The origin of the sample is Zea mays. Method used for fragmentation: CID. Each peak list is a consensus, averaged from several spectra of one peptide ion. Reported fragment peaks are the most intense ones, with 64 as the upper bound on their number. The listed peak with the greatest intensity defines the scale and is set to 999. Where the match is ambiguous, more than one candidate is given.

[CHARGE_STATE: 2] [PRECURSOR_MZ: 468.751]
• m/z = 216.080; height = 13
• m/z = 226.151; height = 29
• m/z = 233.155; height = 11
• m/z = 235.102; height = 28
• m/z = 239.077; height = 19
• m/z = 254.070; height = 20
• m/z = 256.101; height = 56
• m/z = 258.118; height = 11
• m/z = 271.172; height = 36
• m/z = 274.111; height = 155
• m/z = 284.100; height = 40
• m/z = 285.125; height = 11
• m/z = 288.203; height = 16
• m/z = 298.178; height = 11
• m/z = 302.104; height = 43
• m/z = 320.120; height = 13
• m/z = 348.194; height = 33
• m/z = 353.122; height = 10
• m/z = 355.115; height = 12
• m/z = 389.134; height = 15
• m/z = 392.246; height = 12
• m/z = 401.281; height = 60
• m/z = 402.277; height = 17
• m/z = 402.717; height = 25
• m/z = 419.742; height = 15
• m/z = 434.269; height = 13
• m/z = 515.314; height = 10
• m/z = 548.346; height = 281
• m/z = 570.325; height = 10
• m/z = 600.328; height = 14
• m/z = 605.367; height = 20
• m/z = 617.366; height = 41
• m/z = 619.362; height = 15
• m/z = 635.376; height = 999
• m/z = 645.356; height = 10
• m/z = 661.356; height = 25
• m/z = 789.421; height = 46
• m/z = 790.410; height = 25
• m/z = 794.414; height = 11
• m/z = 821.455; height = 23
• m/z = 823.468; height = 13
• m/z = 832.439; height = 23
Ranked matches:
* DWSFILR: very strong
Formula: C45H65N11O11
Calculated monoisotopic mass: 935.4865 Da
Backbone bonds with an ion: 5 of 6
Peaks accounted for: 235.10 int SF; 271.17 y2-NH3; 274.11 a2; 284.10 b2-H2O; 288.20 y2; 302.10 b2; 389.13 b3; 401.28 y3; 402.72 y6-NH3^2; 548.35 y4; 617.37 y5-H2O; 635.38 y5; 821.46 y6